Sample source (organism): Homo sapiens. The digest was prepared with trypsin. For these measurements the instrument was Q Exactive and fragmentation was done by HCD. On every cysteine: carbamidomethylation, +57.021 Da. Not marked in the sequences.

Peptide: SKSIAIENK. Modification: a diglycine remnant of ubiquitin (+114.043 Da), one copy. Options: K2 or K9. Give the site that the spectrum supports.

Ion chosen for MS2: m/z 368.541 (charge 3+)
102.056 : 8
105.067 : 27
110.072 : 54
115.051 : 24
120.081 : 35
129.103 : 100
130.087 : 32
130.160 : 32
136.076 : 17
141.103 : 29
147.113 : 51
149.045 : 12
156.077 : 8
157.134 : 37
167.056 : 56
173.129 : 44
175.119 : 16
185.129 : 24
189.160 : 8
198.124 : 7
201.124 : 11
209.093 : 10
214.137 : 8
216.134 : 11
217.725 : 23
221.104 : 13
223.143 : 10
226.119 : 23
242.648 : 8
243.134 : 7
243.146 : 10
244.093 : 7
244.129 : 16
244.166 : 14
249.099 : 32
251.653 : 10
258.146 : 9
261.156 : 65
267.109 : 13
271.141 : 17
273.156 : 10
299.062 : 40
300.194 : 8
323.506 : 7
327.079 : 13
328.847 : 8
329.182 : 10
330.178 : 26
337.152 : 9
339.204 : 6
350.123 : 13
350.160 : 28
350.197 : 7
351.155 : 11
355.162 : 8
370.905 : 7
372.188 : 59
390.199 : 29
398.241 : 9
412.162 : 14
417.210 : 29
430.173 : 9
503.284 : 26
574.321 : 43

Supporting ion data: y1 at 147.113, b3 at 417.210 and y5 at 574.321. Fit: K2, not K9. The modification is located at K2, i.e. SK(gg)SIAIENK.

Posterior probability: 99%
Identified fragments:
147.113: y1
261.156: y2
390.199: y3
503.284: y4
574.321: y5
330.178: b2
417.210: b3
129.103: y1-H2O
130.087: y1-NH3
243.146: y2-H2O
244.129: y2-NH3
372.188: y3-H2O
102.056: E immonium